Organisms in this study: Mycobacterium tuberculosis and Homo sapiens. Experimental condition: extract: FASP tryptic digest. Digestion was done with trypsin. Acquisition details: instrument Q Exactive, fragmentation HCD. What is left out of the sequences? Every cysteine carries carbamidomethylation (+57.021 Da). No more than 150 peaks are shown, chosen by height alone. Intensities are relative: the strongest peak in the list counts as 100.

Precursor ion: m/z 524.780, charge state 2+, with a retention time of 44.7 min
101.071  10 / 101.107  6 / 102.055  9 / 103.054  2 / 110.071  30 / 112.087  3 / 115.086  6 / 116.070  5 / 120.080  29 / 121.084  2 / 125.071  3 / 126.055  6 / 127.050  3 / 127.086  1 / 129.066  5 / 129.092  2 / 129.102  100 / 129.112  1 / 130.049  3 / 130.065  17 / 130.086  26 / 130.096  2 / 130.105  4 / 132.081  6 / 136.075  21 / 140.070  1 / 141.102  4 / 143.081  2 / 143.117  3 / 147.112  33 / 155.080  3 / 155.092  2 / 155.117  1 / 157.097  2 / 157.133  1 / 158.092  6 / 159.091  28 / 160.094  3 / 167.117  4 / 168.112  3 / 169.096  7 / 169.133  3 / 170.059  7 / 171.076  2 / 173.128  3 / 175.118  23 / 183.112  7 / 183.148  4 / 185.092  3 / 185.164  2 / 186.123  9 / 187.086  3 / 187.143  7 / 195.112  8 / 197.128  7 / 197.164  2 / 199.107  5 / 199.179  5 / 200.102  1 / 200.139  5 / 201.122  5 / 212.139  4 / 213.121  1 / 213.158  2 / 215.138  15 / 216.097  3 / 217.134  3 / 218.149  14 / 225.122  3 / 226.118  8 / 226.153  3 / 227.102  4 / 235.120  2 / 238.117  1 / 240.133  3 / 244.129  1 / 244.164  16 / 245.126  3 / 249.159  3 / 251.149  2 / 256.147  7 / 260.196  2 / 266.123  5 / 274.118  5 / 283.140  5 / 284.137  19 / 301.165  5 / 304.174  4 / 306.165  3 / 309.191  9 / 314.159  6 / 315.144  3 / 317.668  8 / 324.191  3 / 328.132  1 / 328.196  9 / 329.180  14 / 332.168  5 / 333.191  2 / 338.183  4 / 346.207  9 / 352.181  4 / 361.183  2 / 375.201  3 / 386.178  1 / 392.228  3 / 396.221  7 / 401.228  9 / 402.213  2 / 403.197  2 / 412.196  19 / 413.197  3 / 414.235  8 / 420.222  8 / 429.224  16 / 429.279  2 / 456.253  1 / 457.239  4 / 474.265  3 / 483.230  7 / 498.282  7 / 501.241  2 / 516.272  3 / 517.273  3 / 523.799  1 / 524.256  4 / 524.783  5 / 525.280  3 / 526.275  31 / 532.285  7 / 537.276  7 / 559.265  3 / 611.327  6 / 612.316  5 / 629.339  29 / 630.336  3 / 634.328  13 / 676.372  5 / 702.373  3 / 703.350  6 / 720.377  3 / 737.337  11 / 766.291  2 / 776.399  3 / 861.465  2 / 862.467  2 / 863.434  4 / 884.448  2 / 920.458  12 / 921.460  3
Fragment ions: y1 147.112, y2 218.149, y3 346.207, y4 532.285, y5 629.339, y6 776.399, y7 863.434, y8 920.458, b2 186.123, b4 420.222, b5 517.273, b6 703.350, b6 2+ 352.181, y1-H2O 129.102, y1-NH3 130.086, y2-H2O 200.139, y2-NH3 201.122, y3-H2O 328.196, y3-NH3 329.180, y5-NH3 612.316, b2-H2O 168.112, b2-NH3 169.096, b4-H2O 402.213, b4-NH3 403.197, a1 101.107, a4 392.228, precursor-NH3 2+ 516.272, precursor 2+ 524.783, int(WQA) 386.178, int(PWQ) 412.196, int(PWQA) 483.230, int(FPWQ) 559.265, immonium Q 101.071, immonium F 120.080, immonium W 159.091, immonium F M+1 121.084, immonium W M+1 160.094, int(PWQ) M+1 413.197, precursor 2+ M+1 525.280, y5 M+1 630.336, y8 M+1 921.460
ID: KGSFPWQAK
Assignment confidence: near certain, 99%
Mods: none
Share of listed intensity explained: 44%
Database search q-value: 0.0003
Observed mass: 1047.545 Da
Termini: one end was not made by the enzyme
Order taken from the database: none